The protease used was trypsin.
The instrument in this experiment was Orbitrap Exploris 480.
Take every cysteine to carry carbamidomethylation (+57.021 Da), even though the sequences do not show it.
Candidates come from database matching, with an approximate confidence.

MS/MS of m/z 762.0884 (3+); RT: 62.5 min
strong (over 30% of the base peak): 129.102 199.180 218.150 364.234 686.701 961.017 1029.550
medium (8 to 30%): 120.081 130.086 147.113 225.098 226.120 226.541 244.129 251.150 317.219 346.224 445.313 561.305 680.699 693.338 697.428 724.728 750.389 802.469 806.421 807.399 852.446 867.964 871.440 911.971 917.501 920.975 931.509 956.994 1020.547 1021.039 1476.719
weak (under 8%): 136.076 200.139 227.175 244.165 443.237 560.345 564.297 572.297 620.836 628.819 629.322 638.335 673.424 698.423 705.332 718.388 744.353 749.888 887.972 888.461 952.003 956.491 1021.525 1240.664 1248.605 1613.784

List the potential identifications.
LIHSVYRLEELEEIDKVAK
Confidence in the match: 99%
Alternative assignments: none found

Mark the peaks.
129.102	y1-H2O
686.701	y17+++
961.017	y16++
199.180	a2
1029.550	y17++
364.234	b3
218.150	y2
147.113	y1
917.501	y15++
244.129	int DK
445.313	y4
317.219	y3
867.964	y14++
225.098	int HS
806.421	b13++
1021.039	y17-NH3++
346.224	b3-H2O
931.509	y8
911.971	b15-NH3++
130.086	y1-NH3
802.469	y7
251.150	int IH
1020.547	y17-H2O++
227.175	b2
560.345	y5
200.139	y2-H2O
620.836	b10++
952.003	y16-H2O++
1240.664	b10
136.076	immonium Y
673.424	y6